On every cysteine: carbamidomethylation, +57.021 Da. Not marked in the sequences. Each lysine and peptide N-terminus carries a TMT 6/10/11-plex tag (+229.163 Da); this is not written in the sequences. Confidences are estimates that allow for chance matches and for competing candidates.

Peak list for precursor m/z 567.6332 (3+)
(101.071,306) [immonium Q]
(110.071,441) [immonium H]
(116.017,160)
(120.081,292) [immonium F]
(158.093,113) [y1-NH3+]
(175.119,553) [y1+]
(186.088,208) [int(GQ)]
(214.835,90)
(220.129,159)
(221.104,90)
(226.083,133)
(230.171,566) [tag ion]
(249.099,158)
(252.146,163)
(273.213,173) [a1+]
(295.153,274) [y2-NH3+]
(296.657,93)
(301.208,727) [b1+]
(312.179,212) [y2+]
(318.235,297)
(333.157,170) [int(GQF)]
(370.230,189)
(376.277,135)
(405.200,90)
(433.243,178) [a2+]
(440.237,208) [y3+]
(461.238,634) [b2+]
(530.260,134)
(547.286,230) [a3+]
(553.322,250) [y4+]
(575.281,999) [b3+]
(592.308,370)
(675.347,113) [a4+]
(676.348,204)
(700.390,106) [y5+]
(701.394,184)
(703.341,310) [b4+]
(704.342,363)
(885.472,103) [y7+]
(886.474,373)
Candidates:
1) ACNQLGQFLQHR (0.99)
Molecular formula: C70[13C]4H118N23[15N]O20S | Explained intensity: 68%

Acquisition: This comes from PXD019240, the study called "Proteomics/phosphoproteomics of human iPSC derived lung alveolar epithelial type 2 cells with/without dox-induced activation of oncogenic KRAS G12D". Organism of origin: Homo sapiens. The sample: strain: iPSC line with NKX2-1 GFP and SFTPC tdTomato reporters; material: iPSC-derived alveolar epithelial type 2 cells; genotype: doxycycline-inducible KRAS G12D in AAVS1; extract: whole proteome; tmt mix: doxycycline vs vehicle. The sample was digested using trypsin. Which instrument? Q Exactive HF-X. Processing: isotope clusters collapsed and converted to charge 1; other peaks left as measured.